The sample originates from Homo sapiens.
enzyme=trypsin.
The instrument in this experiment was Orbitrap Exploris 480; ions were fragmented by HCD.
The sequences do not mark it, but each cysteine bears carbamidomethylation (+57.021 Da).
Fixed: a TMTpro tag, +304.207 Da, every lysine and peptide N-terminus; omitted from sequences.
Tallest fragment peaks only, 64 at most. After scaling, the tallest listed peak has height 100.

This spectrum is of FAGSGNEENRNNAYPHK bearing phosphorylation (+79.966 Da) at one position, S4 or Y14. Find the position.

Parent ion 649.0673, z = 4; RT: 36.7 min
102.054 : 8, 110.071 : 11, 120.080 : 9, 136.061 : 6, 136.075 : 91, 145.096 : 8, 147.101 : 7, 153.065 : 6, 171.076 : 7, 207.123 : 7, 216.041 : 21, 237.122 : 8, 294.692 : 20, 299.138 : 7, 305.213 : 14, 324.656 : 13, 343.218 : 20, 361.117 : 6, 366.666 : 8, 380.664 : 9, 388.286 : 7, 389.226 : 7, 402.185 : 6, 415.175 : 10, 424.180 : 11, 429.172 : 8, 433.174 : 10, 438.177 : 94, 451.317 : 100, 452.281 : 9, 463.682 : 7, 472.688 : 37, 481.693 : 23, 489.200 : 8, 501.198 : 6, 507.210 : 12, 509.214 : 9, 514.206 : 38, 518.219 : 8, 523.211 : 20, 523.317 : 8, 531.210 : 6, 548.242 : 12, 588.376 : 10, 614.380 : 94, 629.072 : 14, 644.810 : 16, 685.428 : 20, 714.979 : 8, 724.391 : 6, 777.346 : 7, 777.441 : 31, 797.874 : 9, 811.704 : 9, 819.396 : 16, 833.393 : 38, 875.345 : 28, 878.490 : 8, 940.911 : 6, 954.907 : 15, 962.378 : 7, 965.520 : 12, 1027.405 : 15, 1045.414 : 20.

Answer: Y14 (FAGSGNEENRNNAY[Phospho]PHK). Y14 fits b5 at 724.391, b12(2+) at 797.874 and b13(2+) at 833.393; the alternative, S4, fails to.

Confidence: firm
Fragment assignments: y1 (451.32) | y2 (588.38) | y2(2+) (294.69) | y3 (685.43) | y3(2+) (343.22) | b1 (452.28) | b2 (523.32) | b5 (724.39) | b12(2+) (797.87) | b13(2+) (833.39) | b14(2+) (954.91) | b16(3+) (714.98) | precursor-NH3(4+) (644.81) | imm E (102.05) | imm H (110.07) | imm F (120.08) | imm Y (136.08) | imm Y(ph) (216.04) | intact tag (305.21)